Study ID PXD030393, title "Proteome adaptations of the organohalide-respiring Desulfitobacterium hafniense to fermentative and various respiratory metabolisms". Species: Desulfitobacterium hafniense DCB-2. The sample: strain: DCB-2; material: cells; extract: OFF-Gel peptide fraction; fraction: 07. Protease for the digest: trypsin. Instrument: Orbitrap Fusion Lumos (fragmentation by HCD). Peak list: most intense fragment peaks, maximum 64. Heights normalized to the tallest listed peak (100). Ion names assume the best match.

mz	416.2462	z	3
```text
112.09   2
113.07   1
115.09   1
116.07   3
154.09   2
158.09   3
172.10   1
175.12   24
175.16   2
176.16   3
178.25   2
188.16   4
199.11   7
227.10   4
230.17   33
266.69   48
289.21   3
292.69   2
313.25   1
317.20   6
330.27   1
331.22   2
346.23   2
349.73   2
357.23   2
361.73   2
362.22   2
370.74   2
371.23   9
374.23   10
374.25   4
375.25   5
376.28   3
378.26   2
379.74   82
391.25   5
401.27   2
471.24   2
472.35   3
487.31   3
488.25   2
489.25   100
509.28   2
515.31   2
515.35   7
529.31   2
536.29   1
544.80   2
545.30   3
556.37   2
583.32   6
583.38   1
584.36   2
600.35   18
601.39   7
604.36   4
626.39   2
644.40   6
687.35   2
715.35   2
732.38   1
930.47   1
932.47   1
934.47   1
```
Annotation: {"175.12": "y(1) +R", "266.69": "y(2) 2+ +K(tmt)", "331.22": "y(3) 2+ +E", "379.74": "y(4) 2+ +P", "317.20": "b(1) +(tmt)-S", "374.23": "b(2) +G", "489.25": "b(3) +D", "715.35": "b(5) +PE", "158.09": "y(1)-NH3", "515.35": "y(2)-NH3", "644.40": "y(3)-NH3", "370.74": "y(4)-H2O 2+", "371.23": "y(4)-NH3 2+", "471.24": "b(3)-H2O", "289.21": "a(1)", "346.23": "a(2)", "687.35": "a(5)", "199.11": "int(PE-CO)", "227.10": "int(PE)", "487.31": "int(EK(tmt))", "584.36": "int(PEK(tmt))", "112.09": "Imm-R-NH3", "230.17": "whole tag"}
Leading candidate: (tmt)-SGDPEK(tmt)R
Probability: 99%
Precursor error: +6.8 ppm
Cleavages seen: 6 of 6
Source protein: Pyridoxal 5'-phosphate synthase subunit PdxS (pdxS, B8FZR3)
Taxon: Desulfitobacterium hafniense
Neutral mass: 1245.717 Da
Order not shown by the fragments: none